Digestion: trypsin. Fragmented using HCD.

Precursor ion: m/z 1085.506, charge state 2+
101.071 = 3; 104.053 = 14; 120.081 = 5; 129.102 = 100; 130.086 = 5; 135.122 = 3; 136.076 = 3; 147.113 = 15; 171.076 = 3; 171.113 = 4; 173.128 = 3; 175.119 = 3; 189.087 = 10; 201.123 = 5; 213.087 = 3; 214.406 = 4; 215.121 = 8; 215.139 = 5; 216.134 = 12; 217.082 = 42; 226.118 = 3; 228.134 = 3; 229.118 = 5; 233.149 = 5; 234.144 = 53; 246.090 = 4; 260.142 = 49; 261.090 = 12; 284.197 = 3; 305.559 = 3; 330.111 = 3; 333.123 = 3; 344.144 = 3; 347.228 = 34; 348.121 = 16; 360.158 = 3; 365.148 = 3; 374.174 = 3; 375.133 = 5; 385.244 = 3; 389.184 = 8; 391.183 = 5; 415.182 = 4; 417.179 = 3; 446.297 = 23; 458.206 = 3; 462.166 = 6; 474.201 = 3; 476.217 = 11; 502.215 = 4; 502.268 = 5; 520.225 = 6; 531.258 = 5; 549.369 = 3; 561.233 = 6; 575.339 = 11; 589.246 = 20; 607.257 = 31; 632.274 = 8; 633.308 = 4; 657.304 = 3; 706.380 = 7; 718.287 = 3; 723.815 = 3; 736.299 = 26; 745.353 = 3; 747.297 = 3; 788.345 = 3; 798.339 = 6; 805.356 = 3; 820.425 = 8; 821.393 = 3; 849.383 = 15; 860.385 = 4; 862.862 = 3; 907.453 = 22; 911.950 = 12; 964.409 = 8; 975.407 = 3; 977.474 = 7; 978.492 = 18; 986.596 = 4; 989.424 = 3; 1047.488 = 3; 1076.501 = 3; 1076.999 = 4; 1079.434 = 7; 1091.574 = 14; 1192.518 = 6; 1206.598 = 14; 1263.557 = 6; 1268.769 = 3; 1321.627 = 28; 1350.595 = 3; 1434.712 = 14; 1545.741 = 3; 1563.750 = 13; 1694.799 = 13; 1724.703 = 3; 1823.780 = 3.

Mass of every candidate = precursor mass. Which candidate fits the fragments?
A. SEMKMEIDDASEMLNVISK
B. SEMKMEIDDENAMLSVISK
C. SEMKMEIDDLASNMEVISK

Selected: C, SEMKMEIDDLASNMEVISK. Count of matched b and y ions: 23 for A, 23 for B and 32 for C.

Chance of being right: 99%
Identified fragments: 104.053: Imm-M | 129.102: y1-18 | 130.086: y1-17 | 147.113: y1 | 173.128: int IS-28 | 189.087: a2 | 201.123: int IS | 216.134: y2-18 | 217.082: b2 | 229.118: int ID | 234.144: y2 | 246.090: int NM | 260.142: int MK | 261.090: int EM | 330.111: b3-18 | 333.123: int SNM | 344.144: int IDD | 347.228: y3 | 348.121: b3 | 360.158: int MEV | 374.174: int MEI | 375.133: int NME | 389.184: int EMK | 391.183: int MKM | 415.182: int DDLA | 446.297: y4 | 458.206: b4-18 | 462.166: int SNME | 474.201: int NMEV | 476.217: b4 | 502.268: int KMEI | 520.225: int EMKM | 575.339: y5 | 589.246: b5-18 | 607.257: b5 | 706.380: y6 | 718.287: b6-18 | 723.815: b13-18(2+) | 736.299: b6 | 798.339: b14(2+) | 820.425: y7 | 821.393: a7 | 849.383: b7 | 862.862: b15(2+) | 907.453: y8 | 911.950: y16(2+) | 964.409: b8 | 977.474: y17(2+) | 978.492: y9 | 1076.501: parent-18(2+) | 1076.999: parent-17(2+) | 1079.434: b9 | 1091.574: y10 | 1192.518: b10 | 1206.598: y11 | 1263.557: b11 | 1321.627: y12 | 1350.595: b12 | 1434.712: y13 | 1545.741: y14-18 | 1563.750: y14 | 1694.799: y15 | 1724.703: b15 | 1823.780: b16